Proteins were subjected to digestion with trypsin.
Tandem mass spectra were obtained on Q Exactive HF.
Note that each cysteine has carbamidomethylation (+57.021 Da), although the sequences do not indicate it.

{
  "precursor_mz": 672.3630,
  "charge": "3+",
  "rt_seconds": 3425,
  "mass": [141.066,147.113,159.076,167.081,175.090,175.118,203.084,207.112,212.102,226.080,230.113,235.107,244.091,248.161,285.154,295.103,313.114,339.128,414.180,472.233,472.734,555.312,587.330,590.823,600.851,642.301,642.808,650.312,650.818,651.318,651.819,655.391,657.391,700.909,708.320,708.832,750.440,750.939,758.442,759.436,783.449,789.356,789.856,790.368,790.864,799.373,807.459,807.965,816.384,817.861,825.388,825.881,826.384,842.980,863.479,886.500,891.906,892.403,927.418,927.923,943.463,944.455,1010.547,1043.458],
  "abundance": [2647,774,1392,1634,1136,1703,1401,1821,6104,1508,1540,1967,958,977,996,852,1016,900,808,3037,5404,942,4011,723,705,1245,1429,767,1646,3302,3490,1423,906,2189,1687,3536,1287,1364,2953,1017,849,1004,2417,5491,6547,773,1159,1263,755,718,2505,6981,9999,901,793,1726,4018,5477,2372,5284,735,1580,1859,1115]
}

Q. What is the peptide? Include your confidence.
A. ENSANVSLSNLKPGDKLTK, firm, 99%

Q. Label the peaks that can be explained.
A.
* 147.11 = y1
* 226.08 = b2-18
* 244.09 = b2
* 248.16 = y2
* 313.11 = b3-18
* 587.33 = y5-17
* 600.85 = y11^2
* 657.39 = y12^2
* 700.91 = y13^2
* 750.44 = y14^2
* 750.94 = y14^2 iso1
* 758.44 = y7
* 807.46 = y15^2
* 807.97 = y15^2 iso1
* 842.98 = y16^2
* 886.50 = y17^2

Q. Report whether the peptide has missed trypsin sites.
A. 1 missed: after K16.

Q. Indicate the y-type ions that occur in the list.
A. y1, y2, y7, y11, y12, y13, y14, y15, y16 and y17.

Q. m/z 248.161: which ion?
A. Identity of m/z 248.161: y2 - the last 2 residues (TK), charge 1+.

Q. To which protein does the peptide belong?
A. TasA (BATR1942_10625, A0ABN3ZAA7), residues 50 to 68.